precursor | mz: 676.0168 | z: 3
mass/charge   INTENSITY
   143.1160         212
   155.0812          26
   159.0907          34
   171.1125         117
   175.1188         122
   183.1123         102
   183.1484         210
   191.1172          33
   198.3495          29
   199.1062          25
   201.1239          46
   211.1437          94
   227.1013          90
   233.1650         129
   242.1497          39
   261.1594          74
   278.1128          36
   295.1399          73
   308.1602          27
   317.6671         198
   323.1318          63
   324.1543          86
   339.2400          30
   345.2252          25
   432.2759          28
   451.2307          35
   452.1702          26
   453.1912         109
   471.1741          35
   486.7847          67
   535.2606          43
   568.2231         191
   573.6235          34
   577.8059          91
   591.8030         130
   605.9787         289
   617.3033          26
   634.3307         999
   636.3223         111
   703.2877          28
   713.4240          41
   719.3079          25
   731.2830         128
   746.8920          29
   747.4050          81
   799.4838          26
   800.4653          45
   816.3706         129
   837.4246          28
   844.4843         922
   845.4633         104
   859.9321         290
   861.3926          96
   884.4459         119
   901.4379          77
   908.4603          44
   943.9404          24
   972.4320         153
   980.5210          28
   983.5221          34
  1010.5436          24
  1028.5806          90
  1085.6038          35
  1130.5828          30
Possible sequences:
- (pyro)-QVPPEEDYLKPLPGSFAR (90%)
Elemental formula: C94H140N22O28
Intensity explained: 47%
Protein match: NAD(P)-binding protein (SMACR_03592, A0A8S9A4M5)
Protein's organism: Sordaria macrospora
Measured neutral mass: 2025.029 Da
Order not shown by the fragments: Q1-V2, P4-E5, E6-L9, K10-P11, P13-A17
Peaks accounted for: 175.1188 y1+ | 634.3307 y6+ | 317.6671 y6++ | 747.4050 y7+ | 486.7847 y9++ | 746.8920 y13++ | 859.9321 y15++ | 908.4603 y16++ | 605.9787 y16+++ | 308.1602 b3+ | 617.3033 y6-NH3+ | 183.1123 a2+ | 155.0812 int. PG | 183.1484 int. PL-CO | 199.1062 int. PE-CO | 211.1437 int. PL | 227.1013 int. PE | 324.1543 int. PPE | 339.2400 int. LKP | 471.1741 int. PEED | 568.2231 int. PPEED | 731.2830 int. PPEEDY

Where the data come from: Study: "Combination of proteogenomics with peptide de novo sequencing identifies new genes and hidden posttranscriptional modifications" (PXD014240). Sample from Sordaria macrospora. Conditions of this sample: strain: R19027 (wild type); genotype: wild type; genome: PRJNA391581; material: mycelium; time: 7 days; medium: BMM liquid medium; method: trypsin digestion, pH 8. The protein sample was treated with trypsin for digestion.